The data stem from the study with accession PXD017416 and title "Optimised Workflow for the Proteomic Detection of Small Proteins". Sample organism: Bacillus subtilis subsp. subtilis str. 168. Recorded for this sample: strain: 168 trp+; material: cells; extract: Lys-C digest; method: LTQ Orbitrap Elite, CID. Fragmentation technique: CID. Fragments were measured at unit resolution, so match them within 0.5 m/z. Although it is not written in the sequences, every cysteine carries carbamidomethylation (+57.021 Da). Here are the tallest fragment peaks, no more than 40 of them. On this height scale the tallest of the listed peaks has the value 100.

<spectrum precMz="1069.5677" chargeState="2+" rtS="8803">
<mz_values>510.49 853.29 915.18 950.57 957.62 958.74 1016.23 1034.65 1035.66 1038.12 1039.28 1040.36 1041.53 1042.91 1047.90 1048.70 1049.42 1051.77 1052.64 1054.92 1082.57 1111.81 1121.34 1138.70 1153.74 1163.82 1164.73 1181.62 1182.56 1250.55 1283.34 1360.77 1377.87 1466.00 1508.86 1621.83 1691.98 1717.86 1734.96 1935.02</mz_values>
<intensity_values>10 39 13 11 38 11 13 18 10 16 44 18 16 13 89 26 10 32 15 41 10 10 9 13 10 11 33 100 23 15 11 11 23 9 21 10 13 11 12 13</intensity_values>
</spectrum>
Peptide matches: {"[+43.0058]-QFDISERYVPVMLISIGK": "30%", "anything else": "70%"}
Explained peaks: 957.62 = y9, 853.29 = y15(2+), 1082.57 = b8, 1181.62 = b9, 1377.87 = b11, 1508.86 = b12, 1621.83 = b13, 1734.96 = b14, 1935.02 = b16, 1360.77 = b11-NH3, 1717.86 = b14-NH3, 958.74 = y9 isotope, 1182.56 = b9 isotope